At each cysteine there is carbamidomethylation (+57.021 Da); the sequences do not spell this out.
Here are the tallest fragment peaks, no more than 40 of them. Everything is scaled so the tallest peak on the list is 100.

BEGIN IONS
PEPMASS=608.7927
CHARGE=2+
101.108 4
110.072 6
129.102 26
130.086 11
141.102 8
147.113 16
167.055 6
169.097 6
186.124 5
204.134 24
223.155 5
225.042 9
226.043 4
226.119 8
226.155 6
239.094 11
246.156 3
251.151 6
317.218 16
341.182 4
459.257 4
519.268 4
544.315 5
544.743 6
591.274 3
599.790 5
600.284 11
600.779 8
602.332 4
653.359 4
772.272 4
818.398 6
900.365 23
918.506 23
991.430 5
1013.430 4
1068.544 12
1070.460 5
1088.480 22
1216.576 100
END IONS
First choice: KPDNENSDIGK (firm, 99%)
PTMs: none | Molecular formula: C49H81N15O21 | Monoisotopic mass: 1215.5731 Da | Mass error: -1.9 ppm | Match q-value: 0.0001 | Species: Danio rerio | Residues the ladder does not order: N4-N6, S7-D8
Interpreted peaks: parent at 1216.58, y1-H2O at 129.10, y2 at 204.13, b8 at 900.37, y10 at 1088.48, y1 at 147.11, y3 at 317.22, y1-NH3 at 130.09, parent-NH3^2 at 600.28, b2 at 226.16, y10^2 at 544.74, y2-H2O at 186.12, y9 at 991.43, parent-H2O^2 at 599.79, b10 at 1070.46, b3 at 341.18, y5 at 519.27, a1 at 101.11

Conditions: The sample was prepared from Danio rerio. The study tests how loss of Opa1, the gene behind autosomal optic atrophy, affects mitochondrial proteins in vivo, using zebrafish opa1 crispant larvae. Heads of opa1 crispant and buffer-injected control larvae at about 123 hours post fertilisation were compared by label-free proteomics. Sample details: material: larval heads. Cleaved with trypsin. The instrument used was Q Exactive. Peaks come from MaxQuant's processed lists, in which most multiply charged fragments are given as 1+.